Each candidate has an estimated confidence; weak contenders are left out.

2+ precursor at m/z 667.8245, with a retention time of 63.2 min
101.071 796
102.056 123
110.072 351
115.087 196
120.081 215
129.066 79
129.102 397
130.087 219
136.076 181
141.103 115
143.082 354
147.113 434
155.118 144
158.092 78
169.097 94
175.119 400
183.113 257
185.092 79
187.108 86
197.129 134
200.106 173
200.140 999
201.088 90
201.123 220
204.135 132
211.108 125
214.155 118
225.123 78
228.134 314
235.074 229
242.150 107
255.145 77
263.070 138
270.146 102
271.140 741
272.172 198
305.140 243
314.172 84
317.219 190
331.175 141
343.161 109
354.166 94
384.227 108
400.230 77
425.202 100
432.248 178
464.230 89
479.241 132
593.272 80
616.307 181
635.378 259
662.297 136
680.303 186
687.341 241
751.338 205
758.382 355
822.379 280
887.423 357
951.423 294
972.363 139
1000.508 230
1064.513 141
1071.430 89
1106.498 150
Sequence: AAQLEAASEAAM[+15.9949]R (prob. 99%)
Theoretical neutral mass: 1333.6296 Da | Error: +3.6 ppm | Intensity explained: 43% | Cleavages seen: 9 of 12 | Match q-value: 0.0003 | From protein: Endoplasmic reticulum transmembrane protein (4D656, G5EBI0) | Species: Caenorhabditis elegans | Precursor neutral mass: 1333.634 Da | Order not fixed by the main ion series: A10-M12
Matched peaks:
mz,ion
101.071,imm. Q
102.056,imm. E
115.087,a2
143.082,b2
158.092,y1-NH3
175.119,y1
271.140,b3
314.172,internal LEA
384.227,b4
400.230,y4-CH4SO
464.230,y4
593.272,y5
616.307,y6-CH4SO
662.297,y6-H2O
680.303,y6
687.341,y7-CH4SO
751.338,y7
758.382,y8-CH4SO
822.379,y8
887.423,y9-CH4SO
951.423,y9
1000.508,y10-CH4SO
1064.513,y10

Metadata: Species listed for the study: Caenorhabditis elegans and Homo sapiens. Digestion protease: trypsin. Note that the data were acquired on Q Exactive HF with HCD fragmentation.